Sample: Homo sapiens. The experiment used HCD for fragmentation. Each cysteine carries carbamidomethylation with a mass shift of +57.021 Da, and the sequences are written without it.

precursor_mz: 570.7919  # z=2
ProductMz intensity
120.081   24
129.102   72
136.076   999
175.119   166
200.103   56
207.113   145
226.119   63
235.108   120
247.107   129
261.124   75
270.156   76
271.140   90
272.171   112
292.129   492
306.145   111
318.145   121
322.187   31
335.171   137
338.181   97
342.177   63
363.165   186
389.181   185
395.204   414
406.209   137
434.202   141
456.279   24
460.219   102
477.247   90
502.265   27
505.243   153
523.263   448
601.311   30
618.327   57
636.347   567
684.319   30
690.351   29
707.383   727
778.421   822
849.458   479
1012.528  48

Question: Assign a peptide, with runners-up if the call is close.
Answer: GAYAAALQGYR
How sure: high

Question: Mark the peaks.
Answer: immonium Y at 136.08, y7 at 778.42, y6 at 707.38, y5 at 636.35, b3 at 292.13, y8 at 849.46, y4 at 523.26, y3 at 395.20, b4 at 363.17, y1 at 175.12, b6 at 505.24, int(AY-CO) at 207.11, b5 at 434.20, a5 at 406.21, a4 at 335.17, int(AY) at 235.11, int(AYA) at 306.15, y2 at 338.18, a6 at 477.25, b7 at 618.33, y9 at 1012.53, y6-NH3 at 690.35

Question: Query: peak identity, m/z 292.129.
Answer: m/z 292.129 is labelled b3, which refers to the first 3 residues (GAY), charge 1+.

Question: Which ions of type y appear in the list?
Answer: y1, y2, y3, y4, y5, y6, y7, y8 and y9.

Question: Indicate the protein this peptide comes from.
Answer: Sorting nexin-15 (SNX15, Q9NRS6), residues 286 to 296.